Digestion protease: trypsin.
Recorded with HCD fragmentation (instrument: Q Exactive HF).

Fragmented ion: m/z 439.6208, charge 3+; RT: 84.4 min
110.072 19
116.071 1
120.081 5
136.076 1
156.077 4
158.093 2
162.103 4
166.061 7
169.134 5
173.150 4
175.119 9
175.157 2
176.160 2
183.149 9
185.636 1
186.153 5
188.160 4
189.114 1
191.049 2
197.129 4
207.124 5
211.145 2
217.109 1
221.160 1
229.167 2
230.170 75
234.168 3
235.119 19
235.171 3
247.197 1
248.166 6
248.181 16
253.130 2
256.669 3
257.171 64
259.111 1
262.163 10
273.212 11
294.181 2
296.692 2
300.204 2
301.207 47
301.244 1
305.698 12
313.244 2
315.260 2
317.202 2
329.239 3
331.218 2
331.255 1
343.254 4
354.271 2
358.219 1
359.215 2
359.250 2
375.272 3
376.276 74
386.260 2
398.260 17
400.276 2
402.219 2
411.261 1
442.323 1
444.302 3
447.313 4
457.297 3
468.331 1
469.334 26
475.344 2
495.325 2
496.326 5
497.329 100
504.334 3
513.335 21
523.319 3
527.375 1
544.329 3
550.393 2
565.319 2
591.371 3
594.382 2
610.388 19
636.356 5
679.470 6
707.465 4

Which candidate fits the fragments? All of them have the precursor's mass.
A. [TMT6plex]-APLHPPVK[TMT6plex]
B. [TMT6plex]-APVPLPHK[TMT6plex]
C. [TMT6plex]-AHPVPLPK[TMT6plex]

The answer is B. b and y ions matched in the spectrum: 4 for A, 10 for B and 2 for C.

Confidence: near certain, 99%
Peak assignments: y1 +K[TMT6plex] at 376.276 | y2 +H at 513.335 | y2++ at 257.171 | y3 +P at 610.388 | y3++ at 305.698 | b1 +[TMT6plex]-A at 301.207 | b2 +P at 398.260 | b3 +V at 497.329 | b4 +P at 594.382 | b5 +L at 707.465 | y1-NH3 at 359.250 | y2-H2O at 495.325 | a1 at 273.212 | a3 at 469.334 | a5 at 679.470 | int(PV-CO) at 169.134 | int(PL-CO) at 183.149 | int(PV) at 197.129 | int(PH-CO) at 207.124 | int(PL) at 211.145 | int(PH) at 235.119 | int(PVP) at 294.181 | immonium H at 110.072 | intact tag at 230.170